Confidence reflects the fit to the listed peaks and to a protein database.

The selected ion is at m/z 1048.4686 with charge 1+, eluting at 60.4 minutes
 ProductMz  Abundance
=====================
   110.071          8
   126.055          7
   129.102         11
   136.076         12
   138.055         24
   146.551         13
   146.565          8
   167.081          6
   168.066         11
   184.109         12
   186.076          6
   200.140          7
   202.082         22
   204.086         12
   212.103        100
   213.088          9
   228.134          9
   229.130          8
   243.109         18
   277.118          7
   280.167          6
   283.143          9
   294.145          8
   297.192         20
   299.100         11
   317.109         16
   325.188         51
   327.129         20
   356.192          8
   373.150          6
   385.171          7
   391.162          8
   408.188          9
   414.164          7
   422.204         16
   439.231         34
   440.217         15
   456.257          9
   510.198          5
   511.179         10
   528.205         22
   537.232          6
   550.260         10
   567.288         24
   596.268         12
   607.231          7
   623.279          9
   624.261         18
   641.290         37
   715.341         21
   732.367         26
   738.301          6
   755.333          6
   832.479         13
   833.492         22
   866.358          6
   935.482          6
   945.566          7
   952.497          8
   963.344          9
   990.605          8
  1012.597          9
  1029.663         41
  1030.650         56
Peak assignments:
m/z 294.145: y2
m/z 408.188: y3
m/z 732.367: y6
m/z 202.082: b2
m/z 317.109: b3
m/z 414.164: b4
m/z 528.205: b5
m/z 641.290: b6
m/z 755.333: b7
m/z 715.341: y6-NH3
m/z 510.198: b5-H2O
m/z 511.179: b5-NH3
m/z 623.279: b6-H2O
m/z 624.261: b6-NH3
m/z 738.301: b7-NH3
m/z 866.358: b8-NH3
m/z 325.188: int PNI
m/z 327.129: int DPN
m/z 356.192: int INQ
m/z 439.231: int PNIN
m/z 440.217: int DPNI
m/z 567.288: int PNINQ
Best hit: NSDPNINQF
Chance of being right: 99%
Molecular formula: C44H65N13O17
Calculated monoisotopic mass: 1047.4621 Da
Error: -0.8 ppm
Intensity explained: 39%
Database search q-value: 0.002
Organism: Homo sapiens

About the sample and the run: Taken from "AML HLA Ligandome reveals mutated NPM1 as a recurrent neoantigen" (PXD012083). The sample was obtained from Homo sapiens. Sample details: clinical group: acute myeloid leukemia; extract: HLA-bound peptides (immunoprecipitation). No enzymatic digestion preceded the measurement of these peptides. Which fragmentation method? HCD.